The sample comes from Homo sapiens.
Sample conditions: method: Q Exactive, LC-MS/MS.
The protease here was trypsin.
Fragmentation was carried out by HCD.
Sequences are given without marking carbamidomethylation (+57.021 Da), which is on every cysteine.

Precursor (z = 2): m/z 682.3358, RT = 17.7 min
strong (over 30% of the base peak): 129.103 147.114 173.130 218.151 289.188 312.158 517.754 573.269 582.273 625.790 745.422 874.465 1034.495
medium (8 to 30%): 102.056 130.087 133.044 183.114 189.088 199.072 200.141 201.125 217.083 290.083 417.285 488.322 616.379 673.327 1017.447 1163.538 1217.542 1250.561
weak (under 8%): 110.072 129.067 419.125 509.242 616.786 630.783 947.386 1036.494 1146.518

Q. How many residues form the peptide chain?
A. The peptide has 12 residues.

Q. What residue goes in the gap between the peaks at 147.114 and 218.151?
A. Difference 71.037, in line with alanine (A) (residue mass 71.037).

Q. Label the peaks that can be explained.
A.
m/z 102.06: imm(E)
m/z 129.10: y_1-18
m/z 130.09: y_1-17
m/z 133.04: imm(C(cam))
m/z 147.11: y_1
m/z 173.13: a_2
m/z 183.11: b_2-18
m/z 189.09: int(SE-28)
m/z 199.07: int(SE-18)
m/z 200.14: y_2-18
m/z 201.13: b_2
m/z 217.08: int(SE)
m/z 218.15: y_2
m/z 289.19: y_3
m/z 290.08: int(EC)
m/z 312.16: b_3-18
m/z 417.29: y_4
m/z 419.13: int(ECE)
m/z 488.32: y_5
m/z 509.24: y_9-17^2+
m/z 517.75: y_9^2+
m/z 573.27: y_10-18^2+
m/z 582.27: y_10^2+
m/z 616.38: y_6
m/z 616.79: y_11-18^2+
m/z 625.79: y_11^2+
m/z 673.33: parent-18^2+
m/z 745.42: y_7
m/z 874.47: y_8
m/z 947.39: b_8
m/z 1034.50: y_9
m/z 1146.52: b_10
m/z 1163.54: y_10
m/z 1217.54: b_11
m/z 1250.56: y_11

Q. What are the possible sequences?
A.
#1 LSECEEQAKAAK [99%]

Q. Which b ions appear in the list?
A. b2, b8, b10 and b11.

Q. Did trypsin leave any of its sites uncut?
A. The number of missed sites is 1: after K9.